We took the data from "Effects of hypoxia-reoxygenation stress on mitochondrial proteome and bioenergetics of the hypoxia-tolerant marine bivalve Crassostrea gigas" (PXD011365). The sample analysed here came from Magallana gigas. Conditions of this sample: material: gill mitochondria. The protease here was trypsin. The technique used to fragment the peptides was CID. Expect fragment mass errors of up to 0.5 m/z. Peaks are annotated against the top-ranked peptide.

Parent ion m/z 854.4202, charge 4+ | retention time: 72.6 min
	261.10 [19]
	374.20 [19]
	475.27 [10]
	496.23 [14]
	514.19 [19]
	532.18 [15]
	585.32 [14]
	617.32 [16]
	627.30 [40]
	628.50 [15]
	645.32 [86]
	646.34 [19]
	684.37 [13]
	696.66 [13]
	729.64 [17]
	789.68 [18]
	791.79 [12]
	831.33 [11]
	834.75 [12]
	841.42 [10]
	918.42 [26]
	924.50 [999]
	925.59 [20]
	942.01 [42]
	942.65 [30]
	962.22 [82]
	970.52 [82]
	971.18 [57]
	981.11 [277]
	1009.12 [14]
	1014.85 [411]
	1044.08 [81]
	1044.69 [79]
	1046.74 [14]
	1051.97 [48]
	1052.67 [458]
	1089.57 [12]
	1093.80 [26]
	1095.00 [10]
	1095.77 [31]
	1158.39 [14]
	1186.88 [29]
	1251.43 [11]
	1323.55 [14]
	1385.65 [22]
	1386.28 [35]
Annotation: 942.01 = y15++, 970.52 = y16++, 1044.08 = y17++, 1093.80 = y18++, 1186.88 = y20++, 1385.65 = y24++, 924.50 = y24+++, 981.11 = y26+++, 1014.85 = y27+++, 1052.67 = y28+++, 645.32 = b6+, 1051.97 = b28+++, 627.30 = b6-H2O+, 962.22 = y25+++ or y16-NH3++, 628.50 = b6-H2O+ isotope, 646.34 = b6+ isotope
Putative peptide: MEITGIPTAEGEVFGPEMTPLKQEEYKFDK
Confidence: good
Calculated mass: 3413.6411 Da | Error: +3.1 ppm | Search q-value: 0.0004 | Neutral mass: 3413.652 Da | Order taken from the database: M1-E2, G5-I6, P7-E10, G11-E12, P16-F28, D29-K30